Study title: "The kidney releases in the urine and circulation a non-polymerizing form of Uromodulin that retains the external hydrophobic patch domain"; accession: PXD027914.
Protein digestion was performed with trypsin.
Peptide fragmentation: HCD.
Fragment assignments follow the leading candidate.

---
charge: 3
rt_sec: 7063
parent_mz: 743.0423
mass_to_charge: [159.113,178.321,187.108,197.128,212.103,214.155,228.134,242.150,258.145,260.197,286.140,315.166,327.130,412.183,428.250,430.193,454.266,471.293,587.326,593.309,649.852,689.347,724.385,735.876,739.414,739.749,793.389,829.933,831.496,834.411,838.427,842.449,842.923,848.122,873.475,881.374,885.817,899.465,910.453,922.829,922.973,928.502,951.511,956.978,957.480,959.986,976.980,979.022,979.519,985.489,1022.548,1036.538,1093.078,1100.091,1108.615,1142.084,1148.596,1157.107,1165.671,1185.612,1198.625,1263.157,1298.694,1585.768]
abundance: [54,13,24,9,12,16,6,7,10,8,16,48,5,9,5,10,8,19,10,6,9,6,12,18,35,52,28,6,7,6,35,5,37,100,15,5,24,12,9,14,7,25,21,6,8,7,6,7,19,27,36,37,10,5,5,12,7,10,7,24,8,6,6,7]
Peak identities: 587.326 y5 | 724.385 y6 | 838.427 y7 | 951.511 y8 | 1022.548 y9 | 1185.612 y10 | 593.309 y10 2+ | 1298.694 y11 | 649.852 y11 2+ | 735.876 y13 2+ | 1585.768 y14 | 793.389 y14 2+ | 842.923 y15 2+ | 899.465 y16 2+ | 956.978 y17 2+ | 985.489 y18 2+ | 258.145 b3 | 315.166 b4 | 430.193 b5 | 834.411 y15-NH3 2+ | 976.980 y18-NH3 2+ | 412.183 b5-H2O | 228.134 internal GIG | 286.140 internal IGD | 957.480 y17 2+ M+1
Call: SGIGDIVDGDLYAINHNGQLR [near certain]
Mods: none
Chemical formula: C95H151N29O33
Explained intensity: 40%
Cleavages seen: 13 of 20
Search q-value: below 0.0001
Neutral mass: 2226.105 Da
Order taken from the database: S1-I3, G9-D10, N17-R21